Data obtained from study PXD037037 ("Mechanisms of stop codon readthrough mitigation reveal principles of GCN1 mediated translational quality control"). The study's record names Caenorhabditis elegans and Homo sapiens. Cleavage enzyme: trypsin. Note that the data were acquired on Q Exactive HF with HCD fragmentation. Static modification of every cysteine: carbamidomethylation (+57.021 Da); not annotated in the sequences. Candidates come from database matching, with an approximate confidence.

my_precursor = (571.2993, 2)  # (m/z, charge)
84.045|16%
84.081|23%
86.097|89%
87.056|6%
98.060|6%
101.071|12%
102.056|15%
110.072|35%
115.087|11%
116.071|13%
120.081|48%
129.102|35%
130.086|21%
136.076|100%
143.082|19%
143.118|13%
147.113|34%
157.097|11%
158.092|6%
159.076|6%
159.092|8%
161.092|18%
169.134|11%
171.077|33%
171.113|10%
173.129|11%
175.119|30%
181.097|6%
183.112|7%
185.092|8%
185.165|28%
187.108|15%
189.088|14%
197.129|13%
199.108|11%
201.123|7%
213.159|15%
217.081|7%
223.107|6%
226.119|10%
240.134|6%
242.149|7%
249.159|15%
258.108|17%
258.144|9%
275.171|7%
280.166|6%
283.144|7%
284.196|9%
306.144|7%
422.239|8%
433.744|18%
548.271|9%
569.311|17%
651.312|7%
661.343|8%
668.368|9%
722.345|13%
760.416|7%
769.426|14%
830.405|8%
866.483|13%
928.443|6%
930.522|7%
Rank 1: STSPTVFFQK (99%)
Modifications: none; Formula: C53H80N12O16; Error: +2.2 ppm; Cleavages seen: 8 of 9; Source protein: GBD/FH3 domain-containing protein (frl-1, A0A7R9SVK3); Neutral mass: 1140.584 Da; Residues the ladder does not order: S1-T2
Explained peaks: {"84.05": "immonium Q-NH3", "84.08": "immonium K-NH3", "101.07": "immonium Q", "120.08": "immonium F", "129.10": "y1-H2O+", "130.09": "y1-NH3+", "147.11": "y1+", "161.09": "a2+", "171.08": "b2-H2O+", "189.09": "b2+", "258.11": "b3-H2O+", "258.14": "y2-NH3+", "275.17": "y2+", "422.24": "y3+", "433.74": "y7++", "569.31": "y4+", "668.37": "y5+", "769.43": "y6+", "866.48": "y7+"}